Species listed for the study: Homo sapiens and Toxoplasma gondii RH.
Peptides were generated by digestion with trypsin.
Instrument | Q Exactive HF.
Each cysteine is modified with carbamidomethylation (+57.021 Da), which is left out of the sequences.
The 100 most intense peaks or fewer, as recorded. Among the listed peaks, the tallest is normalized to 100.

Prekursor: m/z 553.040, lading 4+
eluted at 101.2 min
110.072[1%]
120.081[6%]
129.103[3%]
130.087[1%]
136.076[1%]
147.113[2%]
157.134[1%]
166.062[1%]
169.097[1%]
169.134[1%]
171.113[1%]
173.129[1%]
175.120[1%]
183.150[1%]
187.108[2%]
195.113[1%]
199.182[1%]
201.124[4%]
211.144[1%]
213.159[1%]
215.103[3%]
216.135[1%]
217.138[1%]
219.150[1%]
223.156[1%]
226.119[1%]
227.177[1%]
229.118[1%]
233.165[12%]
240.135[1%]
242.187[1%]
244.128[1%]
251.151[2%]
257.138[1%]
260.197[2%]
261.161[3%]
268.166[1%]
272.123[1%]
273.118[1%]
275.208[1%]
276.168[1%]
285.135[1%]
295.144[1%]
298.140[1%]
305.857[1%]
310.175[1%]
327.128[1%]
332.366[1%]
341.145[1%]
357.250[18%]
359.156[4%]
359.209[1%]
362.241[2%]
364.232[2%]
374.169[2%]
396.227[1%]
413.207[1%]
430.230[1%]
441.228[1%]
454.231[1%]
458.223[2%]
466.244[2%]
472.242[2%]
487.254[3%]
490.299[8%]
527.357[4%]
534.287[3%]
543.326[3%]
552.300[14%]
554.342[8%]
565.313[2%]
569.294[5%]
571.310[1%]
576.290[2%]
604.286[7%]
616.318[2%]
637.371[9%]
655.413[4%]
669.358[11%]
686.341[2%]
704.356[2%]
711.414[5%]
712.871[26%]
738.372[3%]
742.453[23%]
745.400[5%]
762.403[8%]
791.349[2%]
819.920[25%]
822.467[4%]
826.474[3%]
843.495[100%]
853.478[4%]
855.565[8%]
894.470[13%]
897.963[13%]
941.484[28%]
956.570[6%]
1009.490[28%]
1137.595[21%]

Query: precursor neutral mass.
That works out to 2208.131 Da: (m/z − 1.00728) × 4.

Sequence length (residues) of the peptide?
21 amino acid residues.

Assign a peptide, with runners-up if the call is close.
VDISGVDVSSIKDEQFGASKK (0.99)

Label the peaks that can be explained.
147.11 y1, 275.21 y2, 362.24 y3, 490.30 y5, 637.37 y6, 894.47 y8, 1009.49 y9, 1137.60 y10, 569.29 y10²⁺, 669.36 y12²⁺, 712.87 y13²⁺, 762.40 y14²⁺, 819.92 y15²⁺, 897.96 y17²⁺, 941.48 y18²⁺, 215.10 b2, 472.24 b5, 571.31 b6, 686.34 b7, 129.10 y1-H2O, 130.09 y1-NH3, 704.36 y13-NH3²⁺, 310.18 b3-H2O, 454.23 b5-H2O, 187.11 a2, 173.13 internal IS-CO, 201.12 internal IS, 216.14 internal SK, 229.12 internal DI, 242.19 internal IK, 244.13 internal KD, 272.12 internal GVD, 359.16 internal SGVD, 120.08 Imm-F
Further peaks fit a co-eluting peptide: FLTSQGLPIK, charge 2, m/z 552.33; its peaks: 260.20 y2, 261.16 b2, 357.25 y3, 527.36 y5, 655.41 y6, 843.50 y8